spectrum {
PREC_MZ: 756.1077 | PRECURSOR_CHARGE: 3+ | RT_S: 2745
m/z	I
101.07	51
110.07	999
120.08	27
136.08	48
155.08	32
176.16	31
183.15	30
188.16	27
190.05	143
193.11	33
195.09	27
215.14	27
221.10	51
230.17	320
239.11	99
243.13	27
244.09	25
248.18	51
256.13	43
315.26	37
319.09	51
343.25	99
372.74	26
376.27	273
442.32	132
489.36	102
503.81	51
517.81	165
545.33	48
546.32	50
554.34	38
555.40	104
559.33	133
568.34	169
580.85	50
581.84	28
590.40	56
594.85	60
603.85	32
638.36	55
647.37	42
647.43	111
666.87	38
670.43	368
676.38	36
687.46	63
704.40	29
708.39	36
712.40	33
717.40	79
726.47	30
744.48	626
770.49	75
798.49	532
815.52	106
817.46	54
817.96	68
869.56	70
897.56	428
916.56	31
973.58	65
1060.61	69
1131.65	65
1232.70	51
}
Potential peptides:
- (tmt)-LVLDQVHTASGTAPGTLK(tmt) [0.99]
Mods: a TMT 6/10/11-plex tag on the N-terminus and a TMT 6/10/11-plex tag on K18
Elemental formula: C95[13C]8H174N24[15N]2O30
Theoretical neutral mass: 2265.3098 Da
Mass error: -3.8 ppm
Bond coverage: 17 of 17
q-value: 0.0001
Protein: Protocadherin Fat 1 (FAT1, Q14517)
Location: 3925-3942
Organism: Homo sapiens
Stretches of unproven order: none
Peak labels: [(110.07, "imm. H"), (744.48, "y5"), (798.49, "b5"), (897.56, "b6"), (670.43, "b4"), (230.17, "whole tag"), (376.27, "y1"), (568.34, "b8^2"), (517.81, "b7^2"), (559.33, "b8-H2O^2"), (442.32, "b2"), (647.43, "y4"), (815.52, "y6"), (555.40, "b3"), (489.36, "y2"), (343.25, "b1"), (239.11, "internal HT"), (717.40, "b12-H2O^2"), (770.49, "a5"), (869.56, "a6"), (1060.61, "y9"), (1131.65, "y10"), (973.58, "y8"), (594.85, "b9-H2O^2"), (590.40, "y3"), (638.36, "b10-H2O^2"), (221.10, "internal HT-H2O"), (101.07, "imm. Q"), (1232.70, "y11"), (256.13, "internal PGT"), (647.37, "b10^2"), (666.87, "b11-H2O^2"), (315.26, "a1"), (676.38, "y12-H2O^2"), (603.85, "b9^2"), (155.08, "internal PG"), (916.56, "y7"), (726.47, "y5-H2O"), (215.14, "internal TL"), (372.74, "y5^2"), (244.09, "internal DQ")]

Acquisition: Taxonomy: Homo sapiens. The study asks what the histone methyltransferase KMT9 does in lung cancer cells. A549 lung adenocarcinoma cells were transfected with control siRNA or siRNA against KMT9alpha (4 replicates each), and proteomes were compared by TMT multiplexing alongside RNA-Seq and functional assays. The sample: strain: A549; material: cells; time: 3 days after transfection; medium: DMEM with 10% fetal calf serum; mixed conditions: siControl and siKMT9alpha knock-down, 4 replicates each. Proteolytic enzyme: trypsin. Instrument and fragmentation method: Q Exactive, HCD.